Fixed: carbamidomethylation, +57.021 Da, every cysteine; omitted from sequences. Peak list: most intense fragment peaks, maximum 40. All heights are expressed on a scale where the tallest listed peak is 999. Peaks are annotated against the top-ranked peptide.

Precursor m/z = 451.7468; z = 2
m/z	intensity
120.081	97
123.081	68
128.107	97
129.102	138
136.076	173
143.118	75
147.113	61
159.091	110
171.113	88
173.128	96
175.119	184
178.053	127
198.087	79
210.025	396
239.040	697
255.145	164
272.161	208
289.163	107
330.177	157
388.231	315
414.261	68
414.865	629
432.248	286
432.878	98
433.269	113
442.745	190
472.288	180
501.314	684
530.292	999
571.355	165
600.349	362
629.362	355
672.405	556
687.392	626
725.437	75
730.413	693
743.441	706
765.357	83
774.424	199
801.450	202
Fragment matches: imm W = 159.091, y1 = 175.119, b2-H2O = 198.087, y2 = 289.163, y3 = 388.231, precursor-H2O(2+) = 442.745, y4 = 501.314, y5 = 687.392, y6 = 774.424
Putative IDs:
#1 QSWLVNR: secure
Modifications: none; Precursor mass error: +2.3 ppm; Cleavages seen: 6 of 6; Protein match: Peptidase M20 dimerisation domain-containing protein (CHLRE_12g508500v5, A8IKB4); Precursor neutral mass: 901.479 Da; Order taken from the database: none

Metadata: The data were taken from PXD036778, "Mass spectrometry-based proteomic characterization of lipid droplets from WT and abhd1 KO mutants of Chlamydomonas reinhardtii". Sample: Chlamydomonas reinhardtii. Conditions of this sample: material: isolated lipid droplets; treatment: nitrogen starvation; genotype: abhd1-2 knockout. Digestion was done with trypsin. Instrument used: Q Exactive HF.